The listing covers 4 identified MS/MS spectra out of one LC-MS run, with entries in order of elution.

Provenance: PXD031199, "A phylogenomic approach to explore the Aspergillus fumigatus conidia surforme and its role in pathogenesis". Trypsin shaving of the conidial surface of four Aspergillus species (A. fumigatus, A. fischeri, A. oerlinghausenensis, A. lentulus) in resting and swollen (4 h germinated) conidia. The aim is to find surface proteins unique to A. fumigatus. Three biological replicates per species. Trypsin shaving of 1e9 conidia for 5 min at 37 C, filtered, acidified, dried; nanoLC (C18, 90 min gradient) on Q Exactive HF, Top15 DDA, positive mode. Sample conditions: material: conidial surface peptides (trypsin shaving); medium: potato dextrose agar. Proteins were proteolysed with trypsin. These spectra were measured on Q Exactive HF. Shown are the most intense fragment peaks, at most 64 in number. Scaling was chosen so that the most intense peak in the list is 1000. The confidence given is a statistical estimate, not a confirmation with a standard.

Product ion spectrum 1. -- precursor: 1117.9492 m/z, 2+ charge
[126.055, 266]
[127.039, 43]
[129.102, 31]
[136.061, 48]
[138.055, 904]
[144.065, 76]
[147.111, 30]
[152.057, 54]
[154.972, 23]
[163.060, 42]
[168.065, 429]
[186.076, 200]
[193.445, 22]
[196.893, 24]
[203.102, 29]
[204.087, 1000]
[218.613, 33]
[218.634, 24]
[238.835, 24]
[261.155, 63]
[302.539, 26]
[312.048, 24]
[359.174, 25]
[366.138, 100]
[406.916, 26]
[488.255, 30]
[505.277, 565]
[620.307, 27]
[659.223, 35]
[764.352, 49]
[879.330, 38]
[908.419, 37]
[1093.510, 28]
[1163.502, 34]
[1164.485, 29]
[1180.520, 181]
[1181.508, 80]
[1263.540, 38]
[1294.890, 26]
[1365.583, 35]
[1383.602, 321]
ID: GTN(+1054.37)GSSGDPFNK - highly likely
Precursor mass error: -0.8 ppm
Neutral mass: 2233.884 Da
Order not shown by the fragments: G1-N3, G4-S5, S6-G7, P9-F10
Peak annotations: 204.087 -> oxonium HexNAc, 138.055 -> oxonium HexNAc fragment, 505.277 -> y4, 168.065 -> oxonium HexNAc-2H2O, 1383.602 -> Y1, 186.076 -> oxonium HexNAc-H2O, 1180.520 -> Y0, 366.138 -> oxonium HexHexNAc, 144.065 -> oxonium HexNAc fragment, 261.155 -> y2, 764.352 -> y7, 908.419 -> y9, 659.223 -> b8-NH3, 129.102 -> y1-H2O, 147.111 -> y1, 488.255 -> y4-NH3, 620.307 -> y5

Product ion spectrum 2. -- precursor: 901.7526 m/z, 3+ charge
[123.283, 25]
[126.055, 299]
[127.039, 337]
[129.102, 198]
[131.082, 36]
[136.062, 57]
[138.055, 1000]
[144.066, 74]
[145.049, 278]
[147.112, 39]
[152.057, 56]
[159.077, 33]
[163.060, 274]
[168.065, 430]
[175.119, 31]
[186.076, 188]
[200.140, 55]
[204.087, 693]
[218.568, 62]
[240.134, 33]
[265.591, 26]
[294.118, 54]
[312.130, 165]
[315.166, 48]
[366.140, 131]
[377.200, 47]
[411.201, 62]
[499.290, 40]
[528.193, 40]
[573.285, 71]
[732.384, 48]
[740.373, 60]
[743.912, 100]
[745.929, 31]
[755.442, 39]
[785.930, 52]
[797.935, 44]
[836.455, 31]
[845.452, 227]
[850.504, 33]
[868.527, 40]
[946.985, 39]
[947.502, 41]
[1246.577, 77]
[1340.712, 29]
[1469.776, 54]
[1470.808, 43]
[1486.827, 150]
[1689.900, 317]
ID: AKDALQKLN(+1216.42)QTEK - highly likely
Precursor mass error: -0.7 ppm
Neutral mass: 2702.236 Da
Order not shown by the fragments: A1-K2, A4-L5, Q6-K7, N9-Q10, T11-E12
Peak annotations: 138.055 -> oxonium HexNAc fragment, 204.087 -> oxonium HexNAc, 168.065 -> oxonium HexNAc-2H2O, 1689.900 -> Y1, 845.452 -> Y1²⁺, 129.102 -> y1-H2O, 186.076 -> oxonium HexNAc-H2O, 1486.827 -> Y0, 366.140 -> oxonium HexHexNAc, 743.912 -> Y0²⁺, 144.066 -> oxonium HexNAc fragment, 200.140 -> b2, 732.384 -> y6, 315.166 -> b3, 377.200 -> y3, 499.290 -> b5, 868.527 -> b8, 528.193 -> oxonium Hex2HexNAc, 946.985 -> Y2²⁺, 147.112 -> y1, 755.442 -> b7, 850.504 -> b8-H2O, 1340.712 -> b12

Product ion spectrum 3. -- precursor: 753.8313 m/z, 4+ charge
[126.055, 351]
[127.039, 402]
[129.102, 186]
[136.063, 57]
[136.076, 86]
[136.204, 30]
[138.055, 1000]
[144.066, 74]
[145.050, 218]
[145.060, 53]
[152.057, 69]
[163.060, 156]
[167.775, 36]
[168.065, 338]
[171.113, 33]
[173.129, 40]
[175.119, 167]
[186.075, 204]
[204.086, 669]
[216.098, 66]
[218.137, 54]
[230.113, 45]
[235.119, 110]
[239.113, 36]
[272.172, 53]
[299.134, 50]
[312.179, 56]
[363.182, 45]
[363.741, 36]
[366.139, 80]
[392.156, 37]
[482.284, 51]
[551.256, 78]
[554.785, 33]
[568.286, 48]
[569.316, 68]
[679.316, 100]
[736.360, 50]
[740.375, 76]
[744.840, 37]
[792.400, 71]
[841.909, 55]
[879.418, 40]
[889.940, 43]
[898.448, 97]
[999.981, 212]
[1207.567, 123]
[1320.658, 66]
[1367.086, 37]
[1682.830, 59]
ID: SGATPHQISYN(+1216.42)ASGIHR - highly likely
Precursor mass error: -1.0 ppm
Neutral mass: 3011.296 Da
Order not shown by the fragments: S1-G2, P5-H6, S9-A12, G14-I15
Peak annotations: 138.055 -> oxonium HexNAc fragment, 204.086 -> oxonium HexNAc, 168.065 -> oxonium HexNAc-2H2O, 999.981 -> Y1²⁺, 186.075 -> oxonium HexNAc-H2O, 175.119 -> y1, 235.119 -> int. PH, 679.316 -> b7, 898.448 -> Y0²⁺, 136.076 -> immonium Y, 366.139 -> oxonium HexHexNAc, 551.256 -> b6, 740.375 -> y13²⁺, 144.066 -> oxonium HexNAc fragment, 792.400 -> b8, 569.316 -> y5, 216.098 -> b3, 312.179 -> y2, 145.060 -> b2, 482.284 -> y4, 299.134 -> b4-H2O, 230.113 -> int. GAT, 171.113 -> int. GI

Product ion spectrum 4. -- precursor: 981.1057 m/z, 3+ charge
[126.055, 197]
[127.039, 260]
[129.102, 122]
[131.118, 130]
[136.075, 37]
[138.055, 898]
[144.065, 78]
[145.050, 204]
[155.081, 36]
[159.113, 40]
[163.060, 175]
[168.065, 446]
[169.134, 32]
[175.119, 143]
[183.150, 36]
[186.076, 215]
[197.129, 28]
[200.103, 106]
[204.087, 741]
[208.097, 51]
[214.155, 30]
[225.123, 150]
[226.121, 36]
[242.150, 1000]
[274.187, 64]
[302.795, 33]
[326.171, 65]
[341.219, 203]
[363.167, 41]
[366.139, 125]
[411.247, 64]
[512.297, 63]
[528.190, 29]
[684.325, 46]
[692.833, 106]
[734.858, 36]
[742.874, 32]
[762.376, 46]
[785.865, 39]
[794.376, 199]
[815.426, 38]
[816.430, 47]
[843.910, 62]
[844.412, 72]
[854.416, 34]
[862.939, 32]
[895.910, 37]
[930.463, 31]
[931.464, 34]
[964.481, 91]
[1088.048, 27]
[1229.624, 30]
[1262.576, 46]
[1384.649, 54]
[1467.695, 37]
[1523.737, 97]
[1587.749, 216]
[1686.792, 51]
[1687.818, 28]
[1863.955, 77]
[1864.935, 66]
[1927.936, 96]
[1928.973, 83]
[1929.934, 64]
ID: IQVPLDNTAN(+1216.42)M(+15.99)THVR - highly likely
Precursor mass error: +1.6 ppm
Neutral mass: 2940.295 Da
Order not shown by the fragments: I1-Q2, P4-T8, A9-M11
Peak annotations: 242.150 -> b2, 138.055 -> oxonium HexNAc fragment, 204.087 -> oxonium HexNAc, 168.065 -> oxonium HexNAc-2H2O, 186.076 -> oxonium HexNAc-H2O, 341.219 -> b3, 225.123 -> b2-NH3, 175.119 -> y1, 366.139 -> oxonium HexHexNAc, 692.833 -> y12²⁺, 1927.936 -> Y1, 964.481 -> Y1²⁺, 144.065 -> oxonium HexNAc fragment, 844.412 -> y7, 326.171 -> int. PLD, 274.187 -> y2, 411.247 -> y3, 512.297 -> y4, 684.325 -> y12-NH3²⁺, 169.134 -> int. VP-CO, 862.939 -> Y0²⁺, 214.155 -> a2, 528.190 -> oxonium Hex2HexNAc, 197.129 -> int. VP